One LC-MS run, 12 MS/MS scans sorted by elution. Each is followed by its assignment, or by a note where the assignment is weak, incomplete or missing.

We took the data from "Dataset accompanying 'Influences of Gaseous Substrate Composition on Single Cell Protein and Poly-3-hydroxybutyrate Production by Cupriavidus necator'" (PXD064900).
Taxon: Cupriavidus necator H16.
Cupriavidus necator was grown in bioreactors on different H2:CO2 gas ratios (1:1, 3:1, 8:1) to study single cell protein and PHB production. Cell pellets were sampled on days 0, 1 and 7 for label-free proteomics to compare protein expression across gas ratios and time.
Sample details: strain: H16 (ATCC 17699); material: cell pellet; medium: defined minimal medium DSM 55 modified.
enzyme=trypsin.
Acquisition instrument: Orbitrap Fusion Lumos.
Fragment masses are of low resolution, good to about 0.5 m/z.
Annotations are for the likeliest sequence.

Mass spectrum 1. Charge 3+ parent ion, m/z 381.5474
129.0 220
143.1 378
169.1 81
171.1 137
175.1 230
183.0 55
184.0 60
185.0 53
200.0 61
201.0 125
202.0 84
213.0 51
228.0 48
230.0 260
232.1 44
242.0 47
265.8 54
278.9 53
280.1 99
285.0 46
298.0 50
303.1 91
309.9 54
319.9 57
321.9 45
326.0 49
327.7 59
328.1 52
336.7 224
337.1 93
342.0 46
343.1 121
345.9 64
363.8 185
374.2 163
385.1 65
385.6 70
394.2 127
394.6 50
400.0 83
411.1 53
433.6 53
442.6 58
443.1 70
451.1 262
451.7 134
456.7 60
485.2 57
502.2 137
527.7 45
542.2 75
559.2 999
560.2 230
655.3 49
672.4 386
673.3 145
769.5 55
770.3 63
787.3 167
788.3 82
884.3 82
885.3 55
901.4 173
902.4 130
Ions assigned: 175.1 y1 +R; 303.1 y2 +K; 374.2 y3 +A; 502.2 y4 +Q; 559.2 y5 +G; 280.1 y5 2+; 672.4 y6 +L; 336.7 y6 2+; 787.3 y7 +D; 394.2 y7 2+; 901.4 y8 +N; 451.1 y8 2+; 129.0 b2 +AG; 542.2 y5-NH3; 655.3 y6-NH3; 770.3 y7-NH3; 560.2 y5 isotope; 673.3 y6 isotope; 788.3 y7 isotope
Peptide candidates: {"AGLNDLGQAKR": "almost certain"}
Theoretical neutral mass: 1141.6204 Da | Observed mass: 1141.620 Da

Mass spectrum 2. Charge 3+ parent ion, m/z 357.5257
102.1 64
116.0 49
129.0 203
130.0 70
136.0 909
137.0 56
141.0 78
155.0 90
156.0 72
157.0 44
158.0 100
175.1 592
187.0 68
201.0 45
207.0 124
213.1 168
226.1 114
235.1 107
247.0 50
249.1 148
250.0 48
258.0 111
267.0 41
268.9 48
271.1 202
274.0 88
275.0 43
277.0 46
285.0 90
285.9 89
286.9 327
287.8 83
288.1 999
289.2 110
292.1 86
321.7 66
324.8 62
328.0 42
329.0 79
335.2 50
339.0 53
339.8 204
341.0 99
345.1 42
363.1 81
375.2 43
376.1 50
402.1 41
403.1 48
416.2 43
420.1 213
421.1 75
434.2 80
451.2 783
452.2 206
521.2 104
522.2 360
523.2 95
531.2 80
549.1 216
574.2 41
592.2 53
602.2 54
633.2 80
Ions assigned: 175.1 y1 +R; 288.1 y2 +L; 451.2 y3 +Y; 226.1 y3 2+; 522.2 y4 +A; 292.1 b2 +KY; 363.1 b3 +A; 420.1 b4 +G; 549.1 b5 +E; 158.0 y1-NH3; 271.1 y2-NH3; 434.2 y3-NH3; 633.2 y5-H2O; 345.1 b3-H2O; 402.1 b4-H2O; 531.2 b5-H2O; 602.2 b6-H2O; 335.2 a3; 136.0 Y immonium; 421.1 b4 isotope; 452.2 y3 isotope; 523.2 y4 isotope
Peptide candidates: {"KYAGEAYLR": "almost certain"}
Theoretical neutral mass: 1069.5556 Da | Observed mass: 1069.555 Da

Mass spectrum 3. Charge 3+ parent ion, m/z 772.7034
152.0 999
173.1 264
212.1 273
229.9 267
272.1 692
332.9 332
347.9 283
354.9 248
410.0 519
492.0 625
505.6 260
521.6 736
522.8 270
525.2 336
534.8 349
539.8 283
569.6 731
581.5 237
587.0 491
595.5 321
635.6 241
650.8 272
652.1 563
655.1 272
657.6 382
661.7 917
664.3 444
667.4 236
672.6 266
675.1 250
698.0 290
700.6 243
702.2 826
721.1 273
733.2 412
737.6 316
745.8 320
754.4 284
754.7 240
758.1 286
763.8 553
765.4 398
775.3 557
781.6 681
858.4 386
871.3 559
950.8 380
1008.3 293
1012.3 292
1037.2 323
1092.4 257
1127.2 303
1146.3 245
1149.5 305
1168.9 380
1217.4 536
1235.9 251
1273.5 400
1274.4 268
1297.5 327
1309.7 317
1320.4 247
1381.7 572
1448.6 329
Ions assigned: 664.3 y6; 765.4 y7 +T; 1008.3 y9 +NE; 733.2 y14 2+; 781.6 y15 2+ +P; 754.4 b7; 569.6 b11 2+; 655.1 b13 2+ +GI; 332.9 y6 2+ or y3; 698.0 y13 2+ or y20 3+
Peptide candidates: {"PQTKADLPATDGINETDTDSAR": "highly likely"}
Theoretical neutral mass: 2315.0877 Da | Observed mass: 2315.088 Da

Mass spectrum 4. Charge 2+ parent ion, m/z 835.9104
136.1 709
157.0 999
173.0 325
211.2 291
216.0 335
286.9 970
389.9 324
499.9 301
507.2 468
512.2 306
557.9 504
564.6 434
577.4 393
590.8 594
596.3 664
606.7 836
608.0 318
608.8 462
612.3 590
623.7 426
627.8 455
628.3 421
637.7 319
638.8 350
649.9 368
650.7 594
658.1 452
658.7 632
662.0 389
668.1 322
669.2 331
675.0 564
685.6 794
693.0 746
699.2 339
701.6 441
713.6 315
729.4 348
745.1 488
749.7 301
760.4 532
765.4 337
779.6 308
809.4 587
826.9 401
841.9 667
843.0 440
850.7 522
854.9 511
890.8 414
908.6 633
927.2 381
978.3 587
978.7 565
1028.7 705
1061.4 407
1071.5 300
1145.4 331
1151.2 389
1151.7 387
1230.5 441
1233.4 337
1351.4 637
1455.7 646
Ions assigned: 765.4 y6; 978.3 y8 +VN; 1455.7 y13; 216.0 b2 +SQ; 693.0 b7; 157.0 y1-H2O; 826.9 prec-H2O 2+; 136.1 Y immonium
Peptide candidates: {"SQFGTTAVNAELNYR": "about even"}
Observed mass: 1669.806 Da

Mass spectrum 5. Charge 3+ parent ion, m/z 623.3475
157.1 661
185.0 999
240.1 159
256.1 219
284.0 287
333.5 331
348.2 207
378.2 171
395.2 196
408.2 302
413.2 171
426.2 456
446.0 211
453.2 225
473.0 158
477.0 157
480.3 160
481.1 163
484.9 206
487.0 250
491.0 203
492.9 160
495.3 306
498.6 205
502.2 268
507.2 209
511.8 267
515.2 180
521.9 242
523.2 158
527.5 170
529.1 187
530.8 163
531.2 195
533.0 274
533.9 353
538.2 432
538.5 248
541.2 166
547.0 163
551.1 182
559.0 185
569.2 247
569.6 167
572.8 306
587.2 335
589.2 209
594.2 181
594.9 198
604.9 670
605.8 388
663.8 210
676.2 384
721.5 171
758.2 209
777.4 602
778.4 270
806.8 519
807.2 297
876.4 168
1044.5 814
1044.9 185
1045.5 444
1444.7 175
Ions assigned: 529.1 y4; 676.2 y5 +F; 777.4 y6 +T; 876.4 y7 +V; 1044.5 y9 +PA; 523.2 y9 2+; 1444.7 y13; 758.2 y14 2+ +A; 806.8 y15 2+ +P; 538.2 y15 3+; 185.0 b2 +AL; 256.1 b3 +A; 413.2 b9 2+; 157.1 a2; 778.4 y6 isotope
Peptide candidates: {"ALAPADATLPAVTFERPK": "almost certain"}
Theoretical neutral mass: 1867.0203 Da | Observed mass: 1867.021 Da

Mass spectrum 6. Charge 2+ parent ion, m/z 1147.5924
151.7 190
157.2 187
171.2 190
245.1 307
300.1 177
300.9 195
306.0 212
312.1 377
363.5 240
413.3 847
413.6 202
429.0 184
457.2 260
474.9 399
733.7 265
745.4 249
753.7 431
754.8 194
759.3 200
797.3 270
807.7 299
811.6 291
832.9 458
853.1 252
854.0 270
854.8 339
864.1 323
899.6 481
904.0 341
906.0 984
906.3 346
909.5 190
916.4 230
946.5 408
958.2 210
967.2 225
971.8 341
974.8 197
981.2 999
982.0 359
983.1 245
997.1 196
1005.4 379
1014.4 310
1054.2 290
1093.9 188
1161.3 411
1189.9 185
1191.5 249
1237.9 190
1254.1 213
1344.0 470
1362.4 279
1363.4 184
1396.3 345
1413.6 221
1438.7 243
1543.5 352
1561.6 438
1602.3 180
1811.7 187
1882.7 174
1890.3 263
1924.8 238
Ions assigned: 906.0 y17 2+; 171.2 b2 +GL; 300.1 b3 +E; 413.3 b4 +L; 157.2 y1-H2O
Peptide candidates: {"GLELAPITHPNDLVAGDTASFR": "highly likely"}
Theoretical neutral mass: 2293.1703 Da | Observed mass: 2293.170 Da

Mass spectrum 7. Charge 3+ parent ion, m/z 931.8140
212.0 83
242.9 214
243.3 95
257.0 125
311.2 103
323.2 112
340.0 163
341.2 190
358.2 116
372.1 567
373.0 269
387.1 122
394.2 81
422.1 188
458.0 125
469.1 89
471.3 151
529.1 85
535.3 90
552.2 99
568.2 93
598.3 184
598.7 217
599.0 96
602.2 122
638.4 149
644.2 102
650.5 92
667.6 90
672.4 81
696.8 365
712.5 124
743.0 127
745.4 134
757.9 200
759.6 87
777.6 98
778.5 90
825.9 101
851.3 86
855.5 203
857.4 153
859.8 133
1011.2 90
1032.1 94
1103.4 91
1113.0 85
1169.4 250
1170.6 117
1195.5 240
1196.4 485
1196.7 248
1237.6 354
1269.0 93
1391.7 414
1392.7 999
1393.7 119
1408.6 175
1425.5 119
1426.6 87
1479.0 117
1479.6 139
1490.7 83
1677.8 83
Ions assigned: 745.4 y8; 1237.6 y12; 1677.8 y18; 1113.0 y24 2+; 1169.4 y25 2+ +I; 1269.0 y27 2+ +TV; 257.0 b3 +QGA; 358.2 b4 +T; 341.2 b4-NH3; 552.2 b6-H2O
Peptide candidates: {"QGATVIGTATSEAGAAGITDYLGADGLKGK": "highly likely"}
Theoretical neutral mass: 2792.4192 Da | Observed mass: 2792.420 Da

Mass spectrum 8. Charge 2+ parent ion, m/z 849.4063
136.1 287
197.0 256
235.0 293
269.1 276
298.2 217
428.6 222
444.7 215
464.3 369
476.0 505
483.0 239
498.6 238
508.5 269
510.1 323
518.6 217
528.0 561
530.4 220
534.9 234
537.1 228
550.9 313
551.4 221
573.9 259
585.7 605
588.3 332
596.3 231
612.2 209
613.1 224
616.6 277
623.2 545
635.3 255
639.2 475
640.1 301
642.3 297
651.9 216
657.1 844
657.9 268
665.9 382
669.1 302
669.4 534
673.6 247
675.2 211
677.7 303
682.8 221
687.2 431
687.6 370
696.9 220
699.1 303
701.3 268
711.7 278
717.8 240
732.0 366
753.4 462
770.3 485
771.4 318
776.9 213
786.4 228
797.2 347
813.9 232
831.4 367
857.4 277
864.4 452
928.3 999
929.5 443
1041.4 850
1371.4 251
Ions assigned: 687.2 y5; 786.4 y6 +V; 857.4 y7 +A; 928.3 y8 +A; 1041.4 y9 +L; 585.7 y10 2+ +E; 528.0 b5; 657.1 b6 +E; 770.3 b7 +L; 510.1 b5-H2O; 639.2 b6-H2O; 197.0 a2; 136.1 Y immonium
Peptide candidates: {"[Gln->pyro-Glu]-QLSDTELAAVM[Oxidation]TYTR": "highly likely"}
Theoretical neutral mass: 1696.7978 Da | Observed mass: 1696.798 Da

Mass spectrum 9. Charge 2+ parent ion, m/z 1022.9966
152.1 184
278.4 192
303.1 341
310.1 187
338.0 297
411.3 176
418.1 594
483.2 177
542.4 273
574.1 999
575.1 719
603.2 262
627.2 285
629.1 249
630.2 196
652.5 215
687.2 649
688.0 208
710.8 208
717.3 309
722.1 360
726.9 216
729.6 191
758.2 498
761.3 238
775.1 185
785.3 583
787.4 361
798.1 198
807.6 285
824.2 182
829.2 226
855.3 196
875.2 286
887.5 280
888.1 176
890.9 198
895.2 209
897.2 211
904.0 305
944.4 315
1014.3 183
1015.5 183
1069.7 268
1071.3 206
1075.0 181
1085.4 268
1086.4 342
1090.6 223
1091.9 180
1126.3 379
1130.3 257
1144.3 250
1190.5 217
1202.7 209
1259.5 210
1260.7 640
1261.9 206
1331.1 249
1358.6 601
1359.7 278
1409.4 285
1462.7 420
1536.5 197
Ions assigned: 303.1 y2 +KR; 758.2 y7; 944.4 y9 +AD; 1015.5 y10 +A; 1259.5 y12 +DE; 1358.6 y13 +V; 574.1 b5; 687.2 b6 +I; 855.3 y8-H2O; 688.0 b6 isotope; 1359.7 y13 isotope
Peptide candidates: {"[Gln->pyro-Glu]-QADFEIVDEAADGVEGIKR": "highly likely"}
Theoretical neutral mass: 2043.9749 Da | Observed mass: 2043.979 Da

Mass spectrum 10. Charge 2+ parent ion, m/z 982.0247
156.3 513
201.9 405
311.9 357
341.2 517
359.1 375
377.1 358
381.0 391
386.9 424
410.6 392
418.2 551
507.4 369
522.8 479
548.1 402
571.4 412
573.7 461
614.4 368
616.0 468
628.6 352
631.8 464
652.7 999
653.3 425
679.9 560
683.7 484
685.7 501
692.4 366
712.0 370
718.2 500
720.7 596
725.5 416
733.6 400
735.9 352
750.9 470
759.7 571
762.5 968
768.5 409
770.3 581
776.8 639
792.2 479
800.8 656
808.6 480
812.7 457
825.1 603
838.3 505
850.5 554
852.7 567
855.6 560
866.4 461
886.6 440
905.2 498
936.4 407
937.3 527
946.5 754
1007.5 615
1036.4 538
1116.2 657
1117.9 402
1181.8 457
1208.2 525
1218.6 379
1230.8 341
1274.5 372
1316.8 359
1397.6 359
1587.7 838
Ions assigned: 418.2 y4; 377.1 b3 +M[Oxidation]TK; 1274.5 b12; 359.1 b3-H2O
Peptide candidates: {"M[Oxidation]TKTELIDAIAAGVDGLTK": "about even"}
Observed mass: 1962.035 Da

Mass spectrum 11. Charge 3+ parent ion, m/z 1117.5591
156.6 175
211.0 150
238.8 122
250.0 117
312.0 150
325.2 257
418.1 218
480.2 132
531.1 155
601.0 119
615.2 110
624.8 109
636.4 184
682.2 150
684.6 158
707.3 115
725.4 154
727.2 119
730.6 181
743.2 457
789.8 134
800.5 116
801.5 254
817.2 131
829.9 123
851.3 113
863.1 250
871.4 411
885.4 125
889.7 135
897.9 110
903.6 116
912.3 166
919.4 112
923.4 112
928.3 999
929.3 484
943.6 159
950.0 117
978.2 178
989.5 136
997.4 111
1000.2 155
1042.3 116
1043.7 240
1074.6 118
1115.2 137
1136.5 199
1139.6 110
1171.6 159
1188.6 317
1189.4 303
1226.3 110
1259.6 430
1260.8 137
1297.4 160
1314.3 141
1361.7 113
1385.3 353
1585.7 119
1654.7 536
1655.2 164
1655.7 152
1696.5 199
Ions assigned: 743.2 y7; 871.4 y8 +Q; 928.3 y9 +G; 1188.6 y11 +FL; 1259.6 y12 +A; 1654.7 y16; 1361.7 y28 2+; 885.4 b10; 1000.2 b11 +D; 1115.2 b12 +D; 1314.3 b15 +AGA; 1385.3 b16 +A; 1696.5 b19 +PLT; 682.2 b8-H2O; 1226.3 b14-NH3; 1297.4 b15-NH3; 929.3 y9 isotope; 1260.8 y12 isotope
Peptide candidates: {"VGGTAQDAANDDAGAAPLTPVQAAFLGQPLAEASR": "highly likely"}
Theoretical neutral mass: 3349.6539 Da | Observed mass: 3349.655 Da

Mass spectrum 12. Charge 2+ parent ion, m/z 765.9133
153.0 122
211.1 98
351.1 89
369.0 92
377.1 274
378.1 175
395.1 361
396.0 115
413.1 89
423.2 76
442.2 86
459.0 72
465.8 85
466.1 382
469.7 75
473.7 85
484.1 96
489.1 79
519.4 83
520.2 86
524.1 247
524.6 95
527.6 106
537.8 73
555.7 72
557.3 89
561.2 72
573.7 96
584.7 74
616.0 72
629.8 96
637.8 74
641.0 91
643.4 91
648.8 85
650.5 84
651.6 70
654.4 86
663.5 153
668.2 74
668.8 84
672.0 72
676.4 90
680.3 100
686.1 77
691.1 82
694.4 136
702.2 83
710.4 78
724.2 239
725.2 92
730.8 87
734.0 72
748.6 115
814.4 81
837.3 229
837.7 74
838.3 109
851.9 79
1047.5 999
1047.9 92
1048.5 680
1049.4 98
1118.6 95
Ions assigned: 423.2 y3 +FTR; 524.1 y4 +T; 724.2 y6 +AE; 837.3 y7 +L; 1047.5 y9 +PL; 1118.6 y10 +A; 710.4 y13 2+ +LST; 413.1 b4; 484.1 b5 +A; 694.4 b7 +PL; 395.1 b4-H2O; 466.1 b5-H2O; 676.4 b7-H2O; 725.2 y6 isotope
Peptide candidates: {"[Gln->pyro-Glu]-QLSTAPLLAETFTR": "almost certain"}
Theoretical neutral mass: 1529.8090 Da | Observed mass: 1529.812 Da